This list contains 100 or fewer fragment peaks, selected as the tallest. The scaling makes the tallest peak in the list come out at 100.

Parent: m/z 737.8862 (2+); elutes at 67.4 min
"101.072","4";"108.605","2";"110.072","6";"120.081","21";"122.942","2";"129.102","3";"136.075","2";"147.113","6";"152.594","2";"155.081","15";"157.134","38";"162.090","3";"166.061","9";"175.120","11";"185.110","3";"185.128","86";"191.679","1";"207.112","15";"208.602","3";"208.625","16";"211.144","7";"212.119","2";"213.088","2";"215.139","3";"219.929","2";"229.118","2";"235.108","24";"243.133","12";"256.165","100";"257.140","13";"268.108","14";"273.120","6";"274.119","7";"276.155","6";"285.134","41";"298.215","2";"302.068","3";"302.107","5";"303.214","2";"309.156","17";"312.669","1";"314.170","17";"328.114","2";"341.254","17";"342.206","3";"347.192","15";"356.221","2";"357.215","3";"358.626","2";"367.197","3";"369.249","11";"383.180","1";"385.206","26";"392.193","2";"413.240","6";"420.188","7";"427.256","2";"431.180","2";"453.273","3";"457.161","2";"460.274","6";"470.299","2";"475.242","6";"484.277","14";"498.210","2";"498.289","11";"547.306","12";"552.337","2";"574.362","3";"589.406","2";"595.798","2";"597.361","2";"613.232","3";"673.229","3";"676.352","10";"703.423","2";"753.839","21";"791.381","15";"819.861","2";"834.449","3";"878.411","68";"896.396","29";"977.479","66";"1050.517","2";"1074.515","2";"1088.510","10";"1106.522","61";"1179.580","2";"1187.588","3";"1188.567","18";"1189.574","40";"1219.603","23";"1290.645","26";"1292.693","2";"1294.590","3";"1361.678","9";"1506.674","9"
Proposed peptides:
* IAALEVSDESLAEK | 99%
PTMs: none
Formula: C63H107N15O25
Calculated mass: 1473.7563 Da
Neutral mass: 1473.758 Da
Order not fixed by the main ion series: none
Assigned peaks: 129.102 = y1-H2O | 147.113 = y1 | 157.134 = a2 | 185.128 = b2 | 215.139 = int LE-CO | 229.118 = int EV | 243.133 = int LE | 256.165 = b3 | 276.155 = y2 | 314.170 = int ALE | 341.254 = a4 | 347.192 = y3 | 369.249 = b4 | 385.206 = int AALE | 413.240 = int ALEV | 431.180 = int EVSD | 460.274 = y4 | 470.299 = a5 | 498.289 = b5 | 547.306 = y5 | 597.361 = b6 | 676.352 = y6 | 791.381 = y7 | 878.411 = y8 | 977.479 = y9 | 1088.510 = y10-H2O | 1106.522 = y10 | 1219.603 = y11 | 1290.645 = y12 | 1361.678 = y13

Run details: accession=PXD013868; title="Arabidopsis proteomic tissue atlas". This one is from Arabidopsis thaliana. Sample details: strain: Columbia-0; genotype: wild type. Enzyme: trypsin. The spectra come from Q Exactive HF, and fragmentation was by HCD.